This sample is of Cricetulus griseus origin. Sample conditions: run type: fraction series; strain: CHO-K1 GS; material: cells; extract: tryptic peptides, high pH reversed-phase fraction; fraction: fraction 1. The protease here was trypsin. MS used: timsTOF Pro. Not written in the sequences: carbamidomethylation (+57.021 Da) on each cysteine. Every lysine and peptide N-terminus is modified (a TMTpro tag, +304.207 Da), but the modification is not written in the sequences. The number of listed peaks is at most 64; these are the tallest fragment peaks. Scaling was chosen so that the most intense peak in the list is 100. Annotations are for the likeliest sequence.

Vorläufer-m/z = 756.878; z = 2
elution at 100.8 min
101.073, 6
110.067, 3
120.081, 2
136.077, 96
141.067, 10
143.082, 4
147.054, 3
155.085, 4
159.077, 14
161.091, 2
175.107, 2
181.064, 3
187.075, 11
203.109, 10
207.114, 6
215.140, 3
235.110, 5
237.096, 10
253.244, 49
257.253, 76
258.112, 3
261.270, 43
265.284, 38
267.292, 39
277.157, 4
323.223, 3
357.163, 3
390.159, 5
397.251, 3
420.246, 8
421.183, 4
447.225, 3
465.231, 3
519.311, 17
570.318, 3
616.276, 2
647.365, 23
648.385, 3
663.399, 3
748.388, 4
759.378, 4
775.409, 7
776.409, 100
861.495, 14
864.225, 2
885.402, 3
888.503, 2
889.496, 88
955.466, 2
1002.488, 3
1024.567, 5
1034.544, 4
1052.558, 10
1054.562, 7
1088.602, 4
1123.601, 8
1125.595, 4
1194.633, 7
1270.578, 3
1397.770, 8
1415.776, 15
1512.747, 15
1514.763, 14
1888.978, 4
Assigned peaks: y4 (390.159), b1 +D (420.246), b2 +V (519.311), b3 +Q (647.365), b4 +E (776.409), b5 +L (889.496), b6 +Y (1052.558), b7 +A (1123.601), b8 +A (1194.633), b4-NH3 (759.378), b6-H2O (1034.544), a5 (861.495), a6 (1024.567), precursor (1512.747), int(AA) (143.082), int(YA-CO) (207.114), int(YA) (235.110), int(LY) (277.157), imm Y (136.077)
Call: DVQELYAAGEN (confident, 99%)
Elemental formula: C59[13C]7H102N14[15N]2O24 | Calculated mass: 1511.7428 Da | Species: Cricetulus griseus | Observed mass: 1511.741 Da